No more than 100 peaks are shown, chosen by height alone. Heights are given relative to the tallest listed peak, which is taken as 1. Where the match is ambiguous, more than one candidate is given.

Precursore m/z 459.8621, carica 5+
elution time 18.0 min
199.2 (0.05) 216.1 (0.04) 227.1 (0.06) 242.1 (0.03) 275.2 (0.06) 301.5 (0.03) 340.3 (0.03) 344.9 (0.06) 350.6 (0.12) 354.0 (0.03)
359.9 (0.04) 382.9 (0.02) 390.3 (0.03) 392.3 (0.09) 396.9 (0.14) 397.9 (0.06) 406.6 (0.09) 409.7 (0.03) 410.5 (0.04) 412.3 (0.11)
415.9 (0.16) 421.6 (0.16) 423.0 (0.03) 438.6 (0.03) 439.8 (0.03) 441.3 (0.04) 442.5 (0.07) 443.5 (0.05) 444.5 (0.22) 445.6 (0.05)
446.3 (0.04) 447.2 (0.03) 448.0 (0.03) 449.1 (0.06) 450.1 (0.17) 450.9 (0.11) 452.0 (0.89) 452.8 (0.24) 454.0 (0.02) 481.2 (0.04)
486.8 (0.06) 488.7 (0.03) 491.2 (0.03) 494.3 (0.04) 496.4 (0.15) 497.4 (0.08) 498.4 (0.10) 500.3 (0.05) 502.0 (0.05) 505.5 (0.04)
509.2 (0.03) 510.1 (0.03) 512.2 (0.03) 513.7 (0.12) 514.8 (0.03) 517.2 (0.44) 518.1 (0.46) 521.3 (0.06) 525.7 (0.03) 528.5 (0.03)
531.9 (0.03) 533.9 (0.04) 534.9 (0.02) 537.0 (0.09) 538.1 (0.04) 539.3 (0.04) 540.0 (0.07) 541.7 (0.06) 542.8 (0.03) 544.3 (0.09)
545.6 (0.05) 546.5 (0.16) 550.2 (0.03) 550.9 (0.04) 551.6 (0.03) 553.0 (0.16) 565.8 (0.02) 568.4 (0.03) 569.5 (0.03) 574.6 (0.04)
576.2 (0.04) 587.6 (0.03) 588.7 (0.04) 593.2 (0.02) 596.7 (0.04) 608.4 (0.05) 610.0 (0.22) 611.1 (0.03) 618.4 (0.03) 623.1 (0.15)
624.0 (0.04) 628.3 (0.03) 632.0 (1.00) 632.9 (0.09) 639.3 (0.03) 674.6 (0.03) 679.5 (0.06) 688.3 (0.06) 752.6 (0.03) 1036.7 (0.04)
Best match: IITKEKNSYNAIQLAAFDKK
P(correct): 0.99
Not ruled out: -
Monoisotopic mass: 2294.2634 Da | Precursor error: +4.6 ppm | Share of listed intensity explained: 27% | Protein's organism: Mesomycoplasma hyopneumoniae | Precursor neutral mass: 2294.274 Da
Fragment ions: a2+ 199.2; y2+ 275.2; y3+ 390.3; y7++ 396.9; b11+++ 421.6; y9++ 517.2; y10++ 553.0; y5+ 608.4; y11++ 610.0; b11++ 632.0

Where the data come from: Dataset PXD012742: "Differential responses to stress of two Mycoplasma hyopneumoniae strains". Species listed for the study: Mesomycoplasma hyopneumoniae J and Mesomycoplasma hyopneumoniae 7448. Proteins were cut into peptides with trypsin. Spectra were recorded on LTQ Orbitrap Elite using CID fragmentation. Fragment m/z values are accurate only to about 0.5.